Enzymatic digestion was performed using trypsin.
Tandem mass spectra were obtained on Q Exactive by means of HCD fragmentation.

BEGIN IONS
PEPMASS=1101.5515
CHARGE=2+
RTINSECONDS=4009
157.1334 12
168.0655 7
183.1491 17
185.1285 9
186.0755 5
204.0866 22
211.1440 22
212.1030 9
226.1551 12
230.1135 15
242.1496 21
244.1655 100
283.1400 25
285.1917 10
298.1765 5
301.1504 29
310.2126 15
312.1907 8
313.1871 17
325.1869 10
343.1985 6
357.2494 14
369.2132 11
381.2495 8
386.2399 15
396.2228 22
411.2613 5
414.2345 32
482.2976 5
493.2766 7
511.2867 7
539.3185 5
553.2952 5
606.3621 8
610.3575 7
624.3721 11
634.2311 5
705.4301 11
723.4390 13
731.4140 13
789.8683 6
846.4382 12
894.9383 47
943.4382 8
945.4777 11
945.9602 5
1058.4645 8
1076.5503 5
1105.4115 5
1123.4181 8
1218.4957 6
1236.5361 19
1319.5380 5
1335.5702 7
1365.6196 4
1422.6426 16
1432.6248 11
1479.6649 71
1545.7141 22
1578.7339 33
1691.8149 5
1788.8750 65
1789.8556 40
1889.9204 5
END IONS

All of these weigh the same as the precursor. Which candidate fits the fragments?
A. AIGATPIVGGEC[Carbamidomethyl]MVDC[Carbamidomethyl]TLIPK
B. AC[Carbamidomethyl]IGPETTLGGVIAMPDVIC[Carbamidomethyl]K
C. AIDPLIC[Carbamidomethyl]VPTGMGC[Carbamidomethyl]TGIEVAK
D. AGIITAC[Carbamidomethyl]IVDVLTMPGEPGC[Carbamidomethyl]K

AIGATPIVGGEC[Carbamidomethyl]MVDC[Carbamidomethyl]TLIPK, labeled A. Matched b and y fragment ions: 21 for A, 1 for B, 1 for C and 1 for D.

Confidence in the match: secure, 99%
Matched peaks: 157.1334 [a2+], 183.1491 [int. PI-CO], 185.1285 [b2+], 211.1440 [int. PI], 212.1030 [int. GAT-H2O], 226.1551 [y2-H2O+], 230.1135 [int. GAT], 242.1496 [b3+], 244.1655 [y2+], 285.1917 [a4+], 310.2126 [int. PIV], 312.1907 [int. TPI], 313.1871 [b4+], 343.1985 [int. IGAT], 357.2494 [y3+], 386.2399 [a5+], 396.2228 [b5-H2O+], 411.2613 [int. TPIV], 414.2345 [b5+], 493.2766 [b6-H2O+], 511.2867 [b6+], 553.2952 [int. PIVGGE], 606.3621 [b7-H2O+], 624.3721 [b7+], 705.4301 [b8-H2O+], 723.4390 [b8+], 731.4140 [y6+], 789.8683 [y14++], 846.4382 [y7+], 894.9383 [y16++], 1076.5503 [y9+], 1365.6196 [y11+], 1422.6426 [y12+], 1479.6649 [y13+], 1578.7339 [y14+], 1691.8149 [y15+], 1788.8750 [y16+], 1889.9204 [y17+]